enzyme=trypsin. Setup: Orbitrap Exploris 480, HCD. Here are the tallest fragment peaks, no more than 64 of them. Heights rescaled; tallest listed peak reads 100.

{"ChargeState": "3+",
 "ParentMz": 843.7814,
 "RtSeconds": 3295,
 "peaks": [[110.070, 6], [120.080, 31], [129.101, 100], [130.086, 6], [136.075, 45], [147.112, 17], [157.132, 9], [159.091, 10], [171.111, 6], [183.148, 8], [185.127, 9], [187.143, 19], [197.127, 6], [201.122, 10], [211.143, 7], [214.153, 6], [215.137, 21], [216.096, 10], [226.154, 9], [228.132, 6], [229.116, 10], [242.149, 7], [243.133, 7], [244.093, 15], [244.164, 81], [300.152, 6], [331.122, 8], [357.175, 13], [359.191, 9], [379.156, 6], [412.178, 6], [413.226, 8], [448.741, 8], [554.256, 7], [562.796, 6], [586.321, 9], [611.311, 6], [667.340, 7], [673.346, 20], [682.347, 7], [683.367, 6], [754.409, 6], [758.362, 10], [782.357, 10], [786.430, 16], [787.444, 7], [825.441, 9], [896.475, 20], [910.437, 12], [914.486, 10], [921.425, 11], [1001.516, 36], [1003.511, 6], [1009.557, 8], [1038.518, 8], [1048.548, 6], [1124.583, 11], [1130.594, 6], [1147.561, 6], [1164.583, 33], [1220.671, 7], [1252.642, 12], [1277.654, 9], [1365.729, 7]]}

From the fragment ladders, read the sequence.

The precursor sits at m/z 843.7814 with charge 3+, so the neutral mass is 2528.322 Da.

Series: y; read from: C-terminus; start: water plus a proton (19.018):
y1 147.112: +128.094 = K
y2 244.164: +97.052 = P
y3 359.191: +115.027 = D
y5 586.321: +227.130 = maybe A + R, or L/I + N, or Q + V; order not shown
y6 673.346: +87.025 = S
y7 786.430: +113.084 = L/I
y8 914.486: +128.056 = Q
y9 1001.516: +87.030 = S
y10 1164.583: +163.067 = Y
y11 1277.654: +113.071 = L/I
Intact peptide (MH+) less the final y ion: 1251.68 = residues not identified by this step

The b series goes from the N-terminus, and its starting value is a proton (1.007):
b2 215.137: +214.130 = maybe L/I + T; order not shown
b? 754.409: +539.272 = residues not identified by this step
b? 825.441: +71.032 = A
b? 896.475: +71.034 = A
b? 1009.557: +113.082 = L/I
b? 1124.583: +115.026 = D
b? 1252.642: +128.059 = Q
b? 1365.729: +113.087 = L/I

What the steps support is {214.130}{539.272}AALDQLYSQLS{227.130}DPK; they leave the rest open. L stands for leucine or isoleucine, which have the same mass.

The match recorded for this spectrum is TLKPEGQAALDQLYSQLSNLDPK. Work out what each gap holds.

214.130: TL, 214.132 by calculation
539.272: KPEGQ, 539.270 by calculation
227.130: NL, 227.127 by calculation
Calculated mass 2528.312 Da; observed 2528.322 Da.

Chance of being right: 0.99
Assigned peaks:
147.112  y1
244.164  y2
359.191  y3
586.321  y5
673.346  y6
786.430  y7
914.486  y8
1001.516  y9
1164.583  y10
1277.654  y11
215.137  b2
754.409  b7
825.441  b8
413.226  b8^2
896.475  b9
448.741  b9^2
1009.557  b10
1124.583  b11
562.796  b11^2
1252.642  b12
1365.729  b13
683.367  b13^2
129.101  y1-H2O
130.086  y1-NH3
226.154  y2-H2O
1147.561  y10-NH3
197.127  b2-H2O
187.143  a2
157.132  AL-CO internal
185.127  AL internal
201.122  LS internal
214.153  QL-CO internal
216.096  SQ internal
228.132  NL internal
229.116  LD internal
242.149  QL internal
244.093  DQ internal
300.152  ALD internal
357.175  LDQ internal
379.156  YSQ internal
412.178  PEGQ internal
554.256  PEGQAA internal
136.075  Imm-Y